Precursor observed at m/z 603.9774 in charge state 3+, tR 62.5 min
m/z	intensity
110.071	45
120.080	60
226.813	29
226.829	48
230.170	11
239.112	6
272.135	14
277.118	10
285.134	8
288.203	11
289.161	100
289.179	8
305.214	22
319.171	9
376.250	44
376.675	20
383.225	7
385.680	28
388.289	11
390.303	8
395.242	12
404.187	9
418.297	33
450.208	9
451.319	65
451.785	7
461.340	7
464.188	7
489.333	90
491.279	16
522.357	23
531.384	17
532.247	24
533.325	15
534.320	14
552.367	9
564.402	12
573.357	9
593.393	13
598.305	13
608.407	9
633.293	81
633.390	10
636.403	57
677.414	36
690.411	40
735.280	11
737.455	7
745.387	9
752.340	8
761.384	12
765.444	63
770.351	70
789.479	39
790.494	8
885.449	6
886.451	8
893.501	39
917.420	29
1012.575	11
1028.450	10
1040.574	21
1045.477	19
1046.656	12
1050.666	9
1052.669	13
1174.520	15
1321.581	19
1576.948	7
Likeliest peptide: (+304.21)-ALFEQFHTQDNR, 99%
Calculated mass: 1808.9130 Da; Precursor mass error: -1.5 ppm; Share of listed intensity explained: 61%; Bonds covered: 10 of 11; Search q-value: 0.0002; Source protein: Uncharacterized protein (Bd1958, Q6MLP9); Species: Bdellovibrio bacteriovorus; Residues whose order the peaks leave open: N11-R12
Fragment ions:
289.161 → y2
404.187 → y3
532.247 → y4
633.293 → y5
770.351 → y6
385.680 → y6^2
917.420 → y7
1045.477 → y8
1174.520 → y9
1321.581 → y10
376.250 → b1
489.333 → b2
636.403 → b3
765.444 → b4
893.501 → b5
1040.574 → b6
761.384 → b10^2
272.135 → y2-NH3
752.340 → y6-H2O
376.675 → y6-H2O^2
450.208 → y7-H2O^2
1028.450 → y8-NH3
461.340 → a2
608.407 → a3
1012.575 → a6
598.305 → parent-NH3^3
239.112 → int. HT
277.118 → int. FE
285.134 → int. FH
110.071 → imm H
120.080 → imm F
305.214 → intact tag

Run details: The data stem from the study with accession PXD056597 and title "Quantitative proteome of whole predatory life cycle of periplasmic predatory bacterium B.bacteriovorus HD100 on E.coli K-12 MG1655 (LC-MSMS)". Taxonomy: Bdellovibrio bacteriovorus HD100. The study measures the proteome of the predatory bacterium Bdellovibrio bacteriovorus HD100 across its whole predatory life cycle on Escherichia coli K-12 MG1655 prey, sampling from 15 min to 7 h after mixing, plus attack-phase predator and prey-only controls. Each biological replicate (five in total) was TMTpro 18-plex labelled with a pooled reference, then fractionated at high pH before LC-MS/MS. Recorded for this sample: strain: HD100 and K-12 MG1655; material: cell pellet; genotype: wild type; medium: Ca/HEPES buffer. Cleaved with trypsin. Recorded on Orbitrap Fusion Lumos.